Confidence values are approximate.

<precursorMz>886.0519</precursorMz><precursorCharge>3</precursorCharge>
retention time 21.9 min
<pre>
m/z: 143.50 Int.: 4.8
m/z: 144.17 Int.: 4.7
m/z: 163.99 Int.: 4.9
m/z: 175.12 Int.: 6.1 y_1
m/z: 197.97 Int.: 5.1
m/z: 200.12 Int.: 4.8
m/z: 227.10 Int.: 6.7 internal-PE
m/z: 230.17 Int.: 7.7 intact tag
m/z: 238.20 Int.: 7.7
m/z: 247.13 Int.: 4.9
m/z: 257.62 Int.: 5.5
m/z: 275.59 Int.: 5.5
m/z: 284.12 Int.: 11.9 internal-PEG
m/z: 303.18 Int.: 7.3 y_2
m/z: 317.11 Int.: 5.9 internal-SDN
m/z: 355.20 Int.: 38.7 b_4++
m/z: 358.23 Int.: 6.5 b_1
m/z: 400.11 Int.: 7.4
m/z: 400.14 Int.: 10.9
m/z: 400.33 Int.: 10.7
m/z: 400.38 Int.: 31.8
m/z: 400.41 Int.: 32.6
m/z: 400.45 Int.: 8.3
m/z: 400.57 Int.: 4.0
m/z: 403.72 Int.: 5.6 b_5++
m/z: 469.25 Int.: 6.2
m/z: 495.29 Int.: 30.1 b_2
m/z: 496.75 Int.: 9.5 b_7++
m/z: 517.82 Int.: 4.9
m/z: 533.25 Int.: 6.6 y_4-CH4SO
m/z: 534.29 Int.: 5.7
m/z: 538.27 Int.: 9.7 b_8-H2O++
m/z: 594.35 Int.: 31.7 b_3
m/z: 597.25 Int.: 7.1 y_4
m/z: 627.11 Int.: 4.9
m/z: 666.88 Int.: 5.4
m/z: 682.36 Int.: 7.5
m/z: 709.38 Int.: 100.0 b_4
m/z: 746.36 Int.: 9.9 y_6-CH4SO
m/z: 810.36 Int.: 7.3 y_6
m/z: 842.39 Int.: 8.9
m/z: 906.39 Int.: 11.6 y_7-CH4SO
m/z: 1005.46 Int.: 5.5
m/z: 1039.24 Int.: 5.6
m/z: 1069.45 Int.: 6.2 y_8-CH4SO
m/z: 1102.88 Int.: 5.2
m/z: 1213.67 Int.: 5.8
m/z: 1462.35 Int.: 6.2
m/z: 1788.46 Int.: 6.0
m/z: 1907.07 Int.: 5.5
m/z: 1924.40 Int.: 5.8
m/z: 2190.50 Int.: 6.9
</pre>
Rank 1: (+229.16)-QHVDPEGTGGSDNYC(+57.02)NVM(+15.99)M(+15.99)QR - secure
Mods: a TMT 6/10/11-plex tag on the N-terminus, carbamidomethylation on C15, oxidation on M18 and oxidation on M19; Molecular formula: C103[13C]4H167N32[15N]O40S3; Precursor mass error: +0.9 ppm; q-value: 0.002; From protein: Ribonuclease 4 (Rnase4, O55004); Organism: Rattus norvegicus; Stretches of unproven order: E6-G7, T8-C15, N16-V17

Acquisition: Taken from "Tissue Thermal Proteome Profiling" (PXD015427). This sample is of Rattus norvegicus origin. For digestion, trypsin was used. Tandem mass spectra were obtained on Q Exactive by means of HCD fragmentation.